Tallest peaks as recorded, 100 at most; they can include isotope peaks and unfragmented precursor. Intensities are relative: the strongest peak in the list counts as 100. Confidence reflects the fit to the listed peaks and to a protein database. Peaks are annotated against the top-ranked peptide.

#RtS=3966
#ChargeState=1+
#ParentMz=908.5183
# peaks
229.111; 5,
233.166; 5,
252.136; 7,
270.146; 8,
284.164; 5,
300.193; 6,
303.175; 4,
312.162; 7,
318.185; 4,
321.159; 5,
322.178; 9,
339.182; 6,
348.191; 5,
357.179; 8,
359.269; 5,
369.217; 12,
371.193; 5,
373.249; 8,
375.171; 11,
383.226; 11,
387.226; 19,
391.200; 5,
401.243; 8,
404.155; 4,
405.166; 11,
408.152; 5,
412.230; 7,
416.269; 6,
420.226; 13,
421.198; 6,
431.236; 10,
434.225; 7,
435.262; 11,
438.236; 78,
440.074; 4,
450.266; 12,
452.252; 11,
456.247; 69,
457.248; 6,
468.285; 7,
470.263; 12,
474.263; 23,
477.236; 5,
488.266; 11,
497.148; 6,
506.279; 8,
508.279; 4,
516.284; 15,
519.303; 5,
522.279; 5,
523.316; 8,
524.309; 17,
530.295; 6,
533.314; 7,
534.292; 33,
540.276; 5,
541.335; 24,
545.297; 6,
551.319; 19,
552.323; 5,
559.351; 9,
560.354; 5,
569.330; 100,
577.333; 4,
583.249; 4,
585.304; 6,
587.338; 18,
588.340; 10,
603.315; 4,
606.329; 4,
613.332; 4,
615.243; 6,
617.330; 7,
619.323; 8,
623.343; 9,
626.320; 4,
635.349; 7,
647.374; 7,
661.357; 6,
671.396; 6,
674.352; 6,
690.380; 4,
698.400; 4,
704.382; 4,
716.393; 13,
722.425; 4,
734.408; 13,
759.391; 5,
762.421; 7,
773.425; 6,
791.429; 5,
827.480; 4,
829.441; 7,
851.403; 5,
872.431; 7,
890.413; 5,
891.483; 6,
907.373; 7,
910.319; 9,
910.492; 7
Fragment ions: internal-VVT at 300.19 | internal-IFG at 318.19 | y3+ at 322.18 | internal-SIF at 348.19 | b4-H2O+ at 369.22 | b4+ at 387.23 | internal-VTSI at 401.24 | y4+ at 435.26 | b5-H2O+ at 456.25 | b5-H2O+ isotope at 457.25 | b5+ at 474.26 | y5+ at 522.28 | a6+ at 559.35 | a6+ isotope at 560.35 | b6-H2O+ at 569.33 | b6+ at 587.34 | b6+ isotope at 588.34 | y6+ at 623.34 | y7-H2O+ at 704.38 | b7-H2O+ at 716.39 | y7+ at 722.43 | b7+ at 734.41 | b8-H2O+ at 773.43 | b8+ at 791.43 | prec-NH3+ at 891.48
Possible sequences:
1. SVVTSIFGV	99%
Modified residues: none
Chemical formula: C42H69N9O13
Calculated monoisotopic mass: 907.5015 Da
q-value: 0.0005
Source protein: Isoleucine--tRNA ligase, cytoplasmic (IARS1, P41252)
Residues: 1116-1124
Species: Homo sapiens
Precursor neutral mass: 907.511 Da
Stretches of unproven order: S1-V2

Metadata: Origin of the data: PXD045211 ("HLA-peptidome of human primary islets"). The sample under study is from Homo sapiens. Enzyme field: none; sample not digested. Mass spectrometer: timsTOF SCP.